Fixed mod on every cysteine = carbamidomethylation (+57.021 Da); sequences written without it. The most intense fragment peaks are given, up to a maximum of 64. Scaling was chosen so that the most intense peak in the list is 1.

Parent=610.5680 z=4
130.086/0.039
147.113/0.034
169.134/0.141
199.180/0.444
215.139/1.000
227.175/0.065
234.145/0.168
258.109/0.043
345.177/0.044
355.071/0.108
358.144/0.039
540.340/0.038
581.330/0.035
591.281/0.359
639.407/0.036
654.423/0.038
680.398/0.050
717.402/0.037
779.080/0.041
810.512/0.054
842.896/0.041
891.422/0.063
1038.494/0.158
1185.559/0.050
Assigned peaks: 147.113 y1 +K; 234.145 y2 +S; 591.281 y5 +PME; 891.422 y8 +GKD; 1038.494 y9 +F; 1185.559 y10 +F; 842.896 y14^2+; 227.175 b2 +LI; 130.086 y1-NH3; 345.177 y3-H2O; 199.180 a2; 258.109 internal EQ; 358.144 internal PME
Hits:
#1 LISALKEELEQFFGKDPMESK (confidence 90%)
Formula: C110H175N25O35S
Precursor error: +1.1 ppm
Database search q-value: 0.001
Source protein: Aldehyde dehydrogenase (KK1_040355, A0A151R7B9)
Residues: 326-346
Taxon: Cajanus cajan
Residues whose order the peaks leave open: S3-E7, E8-Q11, G14-D16, P17-E19

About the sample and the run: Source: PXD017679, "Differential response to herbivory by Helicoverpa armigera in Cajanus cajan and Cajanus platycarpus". The sample comes from Cajanus cajan. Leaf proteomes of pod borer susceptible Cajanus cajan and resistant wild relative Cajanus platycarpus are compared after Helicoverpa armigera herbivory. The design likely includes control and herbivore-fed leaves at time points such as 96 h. Leaf protein extraction, FASP digestion with trypsin, C18 stage-tip cleanup, LC-MS/MS on Q Exactive HF. Sample conditions: material: leaf. Peptides were produced with trypsin as the protease. Instrument of acquisition: Q Exactive HF.